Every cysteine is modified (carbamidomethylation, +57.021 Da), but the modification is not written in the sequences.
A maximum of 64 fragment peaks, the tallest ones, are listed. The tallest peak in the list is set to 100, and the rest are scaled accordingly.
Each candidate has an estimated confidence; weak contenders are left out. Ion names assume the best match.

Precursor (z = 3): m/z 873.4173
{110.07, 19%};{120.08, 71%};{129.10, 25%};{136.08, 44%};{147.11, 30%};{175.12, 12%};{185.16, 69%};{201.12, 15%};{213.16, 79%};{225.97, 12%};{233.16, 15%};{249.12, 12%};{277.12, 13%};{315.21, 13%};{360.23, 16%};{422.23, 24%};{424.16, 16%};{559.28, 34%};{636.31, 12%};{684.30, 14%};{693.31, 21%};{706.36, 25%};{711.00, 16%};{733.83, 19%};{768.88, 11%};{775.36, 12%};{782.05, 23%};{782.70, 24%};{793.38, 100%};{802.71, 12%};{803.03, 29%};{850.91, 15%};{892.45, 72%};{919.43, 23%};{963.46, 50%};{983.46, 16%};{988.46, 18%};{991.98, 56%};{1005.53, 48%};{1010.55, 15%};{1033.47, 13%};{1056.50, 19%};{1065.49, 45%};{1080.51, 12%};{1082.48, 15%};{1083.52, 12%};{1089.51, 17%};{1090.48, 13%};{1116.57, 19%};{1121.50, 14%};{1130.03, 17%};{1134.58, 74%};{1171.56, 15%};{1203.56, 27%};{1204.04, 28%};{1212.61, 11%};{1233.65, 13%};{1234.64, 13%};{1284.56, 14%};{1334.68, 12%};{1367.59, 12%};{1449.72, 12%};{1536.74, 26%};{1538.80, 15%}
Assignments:
- y7, 793.38
- b2, 213.16
- y10, 1134.58
- y8, 892.45
- immonium F, 120.08
- a2, 185.16
- y18++, 991.98
- y17++, 963.46
- y9, 1005.53
- y19++, 1065.49
- immonium Y, 136.08
- y5, 559.28
- y1, 147.11
- y21++, 1203.56
- y14, 1536.74
- y6, 706.36
- y1-H2O, 129.10
- y4, 422.23
- b8, 919.43
- y10-H2O, 1116.57
- immonium H, 110.07
- y19-H2O++, 1056.50
- y20++, 1130.03
- y18-NH3++, 983.46
- int FEM(+15.99), 424.16
- b3, 360.23
- b9, 1082.48
- int TV, 201.12
- y20-NH3++, 1121.50
- b11, 1284.56
- int FE, 277.12
- y11, 1233.65
- int FE-CO, 249.12
- y21+++, 802.71
- b12-H2O, 1367.59
- y12, 1334.68
- b5, 636.31
- y13, 1449.72
- y7-H2O, 775.36
- y14++, 768.88
Best match: VLFEM(+15.99)GPEYSDTVELVSFHSTSK
ID confidence: 0.99
Calculated mass: 2617.2258 Da
Precursor error: +1.6 ppm
Share of listed intensity explained: 76%
Cleavages seen: 18 of 22
Precursor neutral mass: 2617.230 Da

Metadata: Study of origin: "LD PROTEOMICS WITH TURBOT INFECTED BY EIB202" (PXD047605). Sample source (organism): Scophthalmus maximus. The sample: material: liver lipid droplets; time: 48 hours post-injection; treatment: PBS injection (control). Digested with trypsin. The mass spectrometer used was Q Exactive HF, with HCD as the fragmentation method.